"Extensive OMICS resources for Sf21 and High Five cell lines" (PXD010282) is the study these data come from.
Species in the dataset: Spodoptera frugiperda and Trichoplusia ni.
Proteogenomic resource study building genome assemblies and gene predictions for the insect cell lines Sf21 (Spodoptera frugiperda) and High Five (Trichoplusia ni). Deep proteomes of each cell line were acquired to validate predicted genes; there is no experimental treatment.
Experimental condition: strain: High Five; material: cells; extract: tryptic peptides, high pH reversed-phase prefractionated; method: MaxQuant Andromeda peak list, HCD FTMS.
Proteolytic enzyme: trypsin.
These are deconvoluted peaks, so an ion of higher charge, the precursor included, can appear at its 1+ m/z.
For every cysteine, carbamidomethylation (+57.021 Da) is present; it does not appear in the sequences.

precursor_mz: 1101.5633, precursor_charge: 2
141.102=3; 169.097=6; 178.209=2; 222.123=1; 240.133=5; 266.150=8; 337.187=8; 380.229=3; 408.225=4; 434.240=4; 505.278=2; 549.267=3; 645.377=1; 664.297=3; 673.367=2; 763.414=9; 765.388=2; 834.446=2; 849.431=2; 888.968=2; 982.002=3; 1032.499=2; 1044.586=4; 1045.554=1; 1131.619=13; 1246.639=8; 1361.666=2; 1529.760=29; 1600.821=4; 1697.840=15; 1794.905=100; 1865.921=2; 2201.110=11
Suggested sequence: APAPAPPAPADDSPLAPLSYQR [secure]
Modifications: none
Elemental formula: C99H152N26O31
Precursor mass error: +0.2 ppm
Cleavages seen: 12 of 21
Protein match: Serine/threonine protein phosphatase 2A regulatory subunit (LOC113498663, A0A7E5W221)
Organism: Trichoplusia ni
Neutral mass: 2201.112 Da
Residues the ladder does not order: A1-P2, P7-A8, P9-A10, P14-L15, P17-R22
Annotation: a2 (141.102) | b2 (169.097) | b3-H2O (222.123) | b3 (240.133) | internal PAP (266.150) | b4 (337.187) | a5 (380.229) | b5 (408.225) | internal PAPAP (434.240) | b6 (505.278) | internal PPAPAD (549.267) | a8 (645.377) | b8 (673.367) | y6 (763.414) | y14++ (765.388) | y7 (834.446) | y16++ (849.431) | y19++ (982.002) | y9 (1044.586) | y10 (1131.619) | y11 (1246.639) | y12 (1361.666) | y14 (1529.760) | y16 (1697.840) | y17 (1794.905) | y18 (1865.921)